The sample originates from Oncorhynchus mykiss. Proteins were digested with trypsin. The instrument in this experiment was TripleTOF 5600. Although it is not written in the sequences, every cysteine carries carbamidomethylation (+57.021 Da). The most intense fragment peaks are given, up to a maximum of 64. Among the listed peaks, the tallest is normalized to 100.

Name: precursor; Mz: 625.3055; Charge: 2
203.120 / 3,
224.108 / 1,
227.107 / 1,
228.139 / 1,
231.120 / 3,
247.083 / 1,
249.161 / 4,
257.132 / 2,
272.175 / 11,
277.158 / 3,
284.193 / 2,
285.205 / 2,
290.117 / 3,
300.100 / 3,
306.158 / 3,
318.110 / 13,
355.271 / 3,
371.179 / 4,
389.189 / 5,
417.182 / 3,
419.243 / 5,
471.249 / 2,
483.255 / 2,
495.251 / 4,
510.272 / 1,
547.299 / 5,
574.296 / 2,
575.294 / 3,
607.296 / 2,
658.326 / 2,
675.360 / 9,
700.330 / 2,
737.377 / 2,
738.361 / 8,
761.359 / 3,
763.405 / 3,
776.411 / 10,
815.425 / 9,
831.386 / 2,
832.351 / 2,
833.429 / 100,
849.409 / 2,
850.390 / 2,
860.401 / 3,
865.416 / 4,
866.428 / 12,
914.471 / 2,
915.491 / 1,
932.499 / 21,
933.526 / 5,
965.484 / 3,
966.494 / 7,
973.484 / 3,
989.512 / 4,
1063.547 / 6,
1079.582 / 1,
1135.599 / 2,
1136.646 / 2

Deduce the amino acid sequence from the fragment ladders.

In neutral form, the 2+ precursor at m/z 625.3055 has a mass of 1248.596 Da.

With water plus a proton (19.018) as the starting point, the y ladder from the C-terminus reads:
y2 306.158: +287.140 = a gap that may be M + R, or T + W (this step gives no order)
y3 419.243: +113.085 = L/I
y4 547.299: +128.056 = Q
y5 675.360: +128.061 = Q
y6 776.411: +101.051 = T
y7 833.429: +57.018 = G
y8 932.499: +99.070 = V
y9 1063.547: +131.048 = M
The last y ion falls 186.06 short of MH+, which corresponds to a gap that may be A + D, or E + G (this step gives no order)

b ladder (N-terminus first), start = proton (1.007):
b ion 318.110: +317.103 = a gap that may be M + W (this step gives no order)
b ion 417.182: +99.072 = V

Together the steps give [gap 186.06]MVGTQQL[gap 287.140], with each open stretch written as its mass. L is written for L/I.

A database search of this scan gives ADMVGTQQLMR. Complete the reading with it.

- AD: calculated 186.064, observed 186.06
- MR: calculated 287.142, observed 287.140
The peptide's calculated mass is 1248.595 Da.

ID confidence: 99%
Assigned peaks:
290.117: a3+
300.100: b3-H2O+
306.158: y2+
318.110: b3+
417.182: b4+
419.243: y3+
547.299: y4+
658.326: y5-NH3+
675.360: y5+
776.411: y6+
815.425: y7-H2O+
833.429: y7+
914.471: y8-H2O+
932.499: y8+
1063.547: y9+